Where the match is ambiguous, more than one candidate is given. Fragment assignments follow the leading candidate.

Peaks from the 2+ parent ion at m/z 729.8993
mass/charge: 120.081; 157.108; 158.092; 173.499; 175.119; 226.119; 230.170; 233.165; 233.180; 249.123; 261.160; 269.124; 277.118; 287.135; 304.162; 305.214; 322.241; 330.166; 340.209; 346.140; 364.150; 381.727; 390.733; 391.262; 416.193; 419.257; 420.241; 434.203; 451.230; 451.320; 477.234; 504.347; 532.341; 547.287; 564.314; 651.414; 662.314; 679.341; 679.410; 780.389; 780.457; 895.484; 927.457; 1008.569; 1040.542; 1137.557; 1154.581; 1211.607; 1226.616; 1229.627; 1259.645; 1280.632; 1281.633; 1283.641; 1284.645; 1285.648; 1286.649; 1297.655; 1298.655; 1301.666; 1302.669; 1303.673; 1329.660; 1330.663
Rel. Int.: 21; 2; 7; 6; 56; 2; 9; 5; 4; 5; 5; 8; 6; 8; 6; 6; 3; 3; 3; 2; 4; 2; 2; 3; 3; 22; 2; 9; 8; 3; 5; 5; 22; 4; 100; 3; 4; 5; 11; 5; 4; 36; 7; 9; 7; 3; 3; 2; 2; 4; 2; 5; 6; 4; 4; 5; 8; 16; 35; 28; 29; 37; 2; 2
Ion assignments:
Imm-F: 120.081
y1-18: 157.108
y1-17: 158.092
y1: 175.119
int. LF-28: 233.165
int. FT: 249.123
int. LF: 261.160
int. FE: 277.118
y2-17: 287.135
y2: 304.162
tag ion: 305.214
int. TDL: 330.166
int. FTD-18: 346.140
int. FTD: 364.150
a1: 391.262
b1: 419.257
y3-17: 434.203
y3: 451.230
int. LFTD: 477.234
a2: 504.347
b2: 532.341
y4-17: 547.287
y4: 564.314
a3: 651.414
y5-17: 662.314
y5: 679.341
b3: 679.410
y6: 780.389
b4: 780.457
b5: 895.484
y7: 927.457
b6: 1008.569
y8: 1040.542
First choice: [+304.2071]-NLFTDLFER
Probability correct: 99%
PTMs: a TMTpro tag on the N-terminus
Elemental formula: C61[13C]7H104N14[15N]2O19
Mass error: +0.1 ppm
Protein: Casein kinase I isoform gamma-1 (Csnk1g1, Q62761)
Precursor neutral mass: 1457.784 Da
Residues whose order the peaks leave open: none

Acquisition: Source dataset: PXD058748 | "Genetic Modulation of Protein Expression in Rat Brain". Origin (species): Rattus norvegicus. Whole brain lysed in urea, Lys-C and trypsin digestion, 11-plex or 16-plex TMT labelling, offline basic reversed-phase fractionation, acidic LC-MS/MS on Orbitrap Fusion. Proteolysis was carried out with trypsin. Recorded with HCD fragmentation (instrument: Orbitrap Fusion).